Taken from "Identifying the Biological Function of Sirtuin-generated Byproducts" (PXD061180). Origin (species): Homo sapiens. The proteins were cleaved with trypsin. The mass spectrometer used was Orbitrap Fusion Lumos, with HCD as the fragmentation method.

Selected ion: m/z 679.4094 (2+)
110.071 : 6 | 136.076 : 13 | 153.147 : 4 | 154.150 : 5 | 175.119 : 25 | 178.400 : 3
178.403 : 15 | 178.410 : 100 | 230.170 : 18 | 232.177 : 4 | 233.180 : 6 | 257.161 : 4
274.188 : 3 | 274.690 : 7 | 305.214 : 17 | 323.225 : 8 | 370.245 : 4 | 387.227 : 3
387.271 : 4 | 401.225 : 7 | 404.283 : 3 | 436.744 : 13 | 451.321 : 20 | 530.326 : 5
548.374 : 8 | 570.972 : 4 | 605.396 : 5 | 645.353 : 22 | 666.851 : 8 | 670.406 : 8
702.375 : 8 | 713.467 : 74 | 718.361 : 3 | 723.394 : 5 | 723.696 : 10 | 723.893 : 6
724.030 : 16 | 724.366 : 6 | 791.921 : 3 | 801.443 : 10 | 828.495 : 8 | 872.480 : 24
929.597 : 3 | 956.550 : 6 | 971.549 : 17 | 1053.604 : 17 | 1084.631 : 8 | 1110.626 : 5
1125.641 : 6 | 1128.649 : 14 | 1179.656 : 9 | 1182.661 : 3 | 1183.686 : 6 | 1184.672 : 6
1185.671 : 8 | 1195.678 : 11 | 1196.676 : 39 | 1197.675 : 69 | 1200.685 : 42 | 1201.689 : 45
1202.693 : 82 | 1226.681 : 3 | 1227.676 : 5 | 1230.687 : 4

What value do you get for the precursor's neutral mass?
The neutral mass is 1356.804 Da, from (m/z − 1.00728) × 2.

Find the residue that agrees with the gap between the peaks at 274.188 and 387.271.
The difference is 113.083, which corresponds to leucine or isoleucine (L/I), residue mass 113.084.

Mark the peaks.
713.467 y7 | 175.119 y1 | 872.480 b6 | 645.353 b3 | 971.549 b7 | 305.214 whole tag | 801.443 b5 | 1084.631 b8 | 702.375 b4 | 828.495 y8 | 670.406 precursor-H2O 2+ | 956.550 y9 | 530.326 b2 | 387.271 y3 | 257.161 y2-NH3 | 370.245 y3-NH3 | 274.188 y2

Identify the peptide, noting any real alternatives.
1) (+304.21)-PQDGVAVLVR - 0.99

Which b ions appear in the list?
b2, b3, b4, b5, b6, b7 and b8.

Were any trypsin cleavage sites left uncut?
No.

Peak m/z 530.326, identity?
The ion at m/z 530.326 is b2, corresponding to the first 2 residues (PQ), charge 1+.